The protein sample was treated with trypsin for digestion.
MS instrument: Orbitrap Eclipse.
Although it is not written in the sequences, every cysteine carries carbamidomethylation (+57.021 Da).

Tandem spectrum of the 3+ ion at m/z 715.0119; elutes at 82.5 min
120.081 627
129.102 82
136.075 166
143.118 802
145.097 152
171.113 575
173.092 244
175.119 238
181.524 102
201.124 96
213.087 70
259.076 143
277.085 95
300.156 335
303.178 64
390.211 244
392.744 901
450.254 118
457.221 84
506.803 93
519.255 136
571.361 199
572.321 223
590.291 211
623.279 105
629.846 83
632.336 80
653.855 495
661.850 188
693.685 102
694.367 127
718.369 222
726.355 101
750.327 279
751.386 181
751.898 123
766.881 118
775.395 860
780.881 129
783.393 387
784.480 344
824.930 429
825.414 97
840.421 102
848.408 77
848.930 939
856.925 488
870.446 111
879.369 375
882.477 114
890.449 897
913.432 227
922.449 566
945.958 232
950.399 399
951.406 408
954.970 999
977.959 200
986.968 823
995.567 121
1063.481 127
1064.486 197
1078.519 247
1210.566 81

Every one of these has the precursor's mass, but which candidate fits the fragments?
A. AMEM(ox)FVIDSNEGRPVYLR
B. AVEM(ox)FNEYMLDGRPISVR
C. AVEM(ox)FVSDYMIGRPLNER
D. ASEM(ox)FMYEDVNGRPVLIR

B, AVEM(ox)FNEYMLDGRPISVR.

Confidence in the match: 0.90
Fragment annotation:
Imm-F 120.081
Imm-Y 136.075
a2 143.118
b2 171.113
y1 175.119
int IS 201.124
int EM(ox)-H2O 259.076
int EM(ox) 277.085
b3 300.156
y7^2+ 392.744
y8^2+ 450.254
y9^2+ 506.803
y5 571.361
y10^2+ 572.321
y11^2+ 653.855
precursor-CH4SO^3+ 693.685
y12^2+ 718.369
y13-NH3^2+ 766.881
y13^2+ 775.395
y7 784.480
y14-NH3^2+ 840.421
y14^2+ 848.930
y8-NH3 882.477
y15-CH4SO^2+ 890.449
y15-H2O^2+ 913.432
y15^2+ 922.449
y16-CH4SO^2+ 954.970
y16-H2O^2+ 977.959
y16^2+ 986.968
y9-NH3 995.567
Further peaks fit a co-eluting peptide: TAAETGADLTFLAECAESQR [z=3] - b2 173.092, y2 303.178, y3 390.211, y4 519.255, y5 590.291, y7 879.369, y8 950.399, y9 1063.481